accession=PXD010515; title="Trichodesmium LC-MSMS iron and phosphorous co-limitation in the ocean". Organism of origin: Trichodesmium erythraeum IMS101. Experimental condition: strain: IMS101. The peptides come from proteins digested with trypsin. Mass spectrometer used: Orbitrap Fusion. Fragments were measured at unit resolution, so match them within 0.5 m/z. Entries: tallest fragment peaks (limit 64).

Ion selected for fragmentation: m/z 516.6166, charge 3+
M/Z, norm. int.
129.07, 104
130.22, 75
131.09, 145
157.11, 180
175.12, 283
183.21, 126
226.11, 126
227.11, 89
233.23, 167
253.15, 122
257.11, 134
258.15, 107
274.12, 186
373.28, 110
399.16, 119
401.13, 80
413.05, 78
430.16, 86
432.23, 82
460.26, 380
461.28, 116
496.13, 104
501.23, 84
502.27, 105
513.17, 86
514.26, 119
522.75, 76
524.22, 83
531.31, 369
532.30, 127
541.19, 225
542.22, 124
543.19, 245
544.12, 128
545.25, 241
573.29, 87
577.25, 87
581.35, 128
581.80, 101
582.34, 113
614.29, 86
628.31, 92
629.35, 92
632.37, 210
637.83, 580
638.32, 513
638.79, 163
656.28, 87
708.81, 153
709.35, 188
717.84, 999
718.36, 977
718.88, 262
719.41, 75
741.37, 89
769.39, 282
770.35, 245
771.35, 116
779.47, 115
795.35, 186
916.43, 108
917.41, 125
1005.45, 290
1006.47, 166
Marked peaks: y_1 +R (175.12), y_3 +VV (373.28), y_4 +S (460.26), y_5 +A (531.31), y_6 +T (632.37), y_7 +F (779.47), y_9 +PE (1005.45), y_10 2+ +R (581.35), y_12 2+ +C[Carbamidomethyl]L (717.84), b_6 (769.39), b_7 +F (916.43), b_9 2+ +TA (545.25), y_1-H2O (157.11), y_5-NH3 (514.26), y_2-NH3 or b_2-NH3 (257.11), y_2 or b_2 (274.12), y_11 2+ or b_11 2+ (637.83), y_4 iso1 (461.28), y_5 iso1 (532.30), y_9 iso1 (1006.47)
What it could be:
* LC[Carbamidomethyl]LRPEFTASVVR: high, 99%
Theoretical neutral mass: 1546.8290 Da
Species: Trichodesmium erythraeum
Residues the ladder does not order: C2-L3, P5-E6